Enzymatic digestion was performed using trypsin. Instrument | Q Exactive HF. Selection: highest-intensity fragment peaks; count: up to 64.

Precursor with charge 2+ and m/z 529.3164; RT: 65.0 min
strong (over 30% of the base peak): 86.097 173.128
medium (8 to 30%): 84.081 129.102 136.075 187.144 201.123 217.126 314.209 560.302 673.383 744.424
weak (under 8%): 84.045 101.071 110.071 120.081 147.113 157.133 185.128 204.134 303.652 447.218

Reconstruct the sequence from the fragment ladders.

Converting the precursor at m/z 529.3164 (2+) to neutral mass gives 1056.618 Da.

From the C-terminus, the y series, with water plus one proton (19.018) as its origin:
y1 147.113: +128.095 = K
y2 204.134: +57.021 = G
y4 447.218: +243.084 = possibly D + Q, or E + N, or G + W
y5 560.302: +113.084 = L/I
y6 673.383: +113.081 = L/I
y7 744.424: +71.041 = A
Gap between the last y ion and the whole peptide (MH+): 313.20 = an unassigned stretch

Stepping through the b ions from the N-terminus, beginning from a proton (1.007):
b2 201.123: +200.116 = possibly L/I + S, or T + V
b3 314.209: +113.086 = L/I

From these steps alone: [200.116]LALL[243.084]GK. Mass does not tell L from I, so L stands for either.

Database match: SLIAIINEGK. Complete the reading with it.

SL weighs 200.116, for the gap of 200.116.
NE weighs 243.086, for the gap of 243.084.
Peptide mass: 1056.618 Da (calculated).

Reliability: secure, 99%
Fragment assignments:
* 86.097 = L/I immonium
* 173.128 = a2
* 201.123 = b2
* 744.424 = y7
* 129.102 = y1-H2O
* 560.302 = y5
* 84.081 = K-NH3 immonium
* 673.383 = y6
* 314.209 = b3
* 185.128 = internal IA
* 447.218 = y4
* 157.133 = internal IA-CO
* 147.113 = y1
* 204.134 = y2
* 84.045 = E-H2O immonium